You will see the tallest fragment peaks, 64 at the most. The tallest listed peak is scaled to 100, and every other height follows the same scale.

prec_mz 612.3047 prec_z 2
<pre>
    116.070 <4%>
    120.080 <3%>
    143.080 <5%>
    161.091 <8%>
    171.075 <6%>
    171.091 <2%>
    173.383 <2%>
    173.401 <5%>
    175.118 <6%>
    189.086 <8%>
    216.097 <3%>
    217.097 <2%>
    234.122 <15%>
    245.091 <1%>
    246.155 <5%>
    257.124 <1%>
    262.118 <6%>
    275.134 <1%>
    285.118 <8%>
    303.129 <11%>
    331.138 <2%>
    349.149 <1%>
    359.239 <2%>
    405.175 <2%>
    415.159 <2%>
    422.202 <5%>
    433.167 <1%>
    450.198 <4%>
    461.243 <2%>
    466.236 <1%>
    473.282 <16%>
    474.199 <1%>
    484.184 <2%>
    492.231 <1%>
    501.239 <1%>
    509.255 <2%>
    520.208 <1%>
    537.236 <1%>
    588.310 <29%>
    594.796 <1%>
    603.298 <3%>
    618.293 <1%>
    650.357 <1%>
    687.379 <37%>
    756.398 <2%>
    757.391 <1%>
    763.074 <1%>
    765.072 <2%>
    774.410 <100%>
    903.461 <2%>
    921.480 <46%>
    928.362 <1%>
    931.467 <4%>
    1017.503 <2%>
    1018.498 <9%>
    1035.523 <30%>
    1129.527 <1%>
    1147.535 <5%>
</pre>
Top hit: STNFSVDNLAR
Conf.: secure
Modified residues: none
Molecular formula: C51H82N16O19
Matched intensity: 88%
Backbone bonds with an ion: 9 of 10
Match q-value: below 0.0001
From protein: Periplasmic oligopeptide-binding protein (oppA, A0A0D8FXN5)
Residues: 78-88
Taxon: Ferrimicrobium acidiphilum
Observed mass: 1222.595 Da
Termini: one end was not made by the enzyme
Order taken from the database: S1-T2
What each peak is: 120.08: F immonium, 161.09: a(2), 171.08: b(2)-18, 175.12: y(1), 189.09: b(2), 216.10: int. TN, 234.12: int. NF-28, 246.16: y(2), 262.12: int. NF, 275.13: a(3), 285.12: b(3)-18, 303.13: b(3), 331.14: int. NFS-18, 349.15: int. NFS, 359.24: y(3), 422.20: a(4), 433.17: b(4)-17, 450.20: b(4), 461.24: y(8)^2, 473.28: y(4), 509.26: y(9)-18^2, 520.21: b(5)-17, 537.24: b(5), 588.31: y(5), 603.30: precursor-18^2, 618.29: b(6)-18, 687.38: y(6), 756.40: y(7)-18, 757.39: y(7)-17, 774.41: y(7), 903.46: y(8)-18, 921.48: y(8), 1017.50: y(9)-18, 1018.50: y(9)-17, 1035.52: y(9)

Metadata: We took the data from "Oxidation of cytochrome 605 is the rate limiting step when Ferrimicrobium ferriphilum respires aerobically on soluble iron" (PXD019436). This sample is of Ferrimicrobium acidiphilum DSM 19497 origin. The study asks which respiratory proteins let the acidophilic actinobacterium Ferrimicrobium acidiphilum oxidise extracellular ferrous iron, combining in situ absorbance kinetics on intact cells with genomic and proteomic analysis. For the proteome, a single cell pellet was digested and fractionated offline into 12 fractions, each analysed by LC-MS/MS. Conditions of this sample: run type: fraction series; strain: DSM 19497; material: cells; fraction: basic reverse phase fraction 07. The enzyme used for digestion was trypsin. Instrument = Orbitrap Fusion; fragmentation = HCD.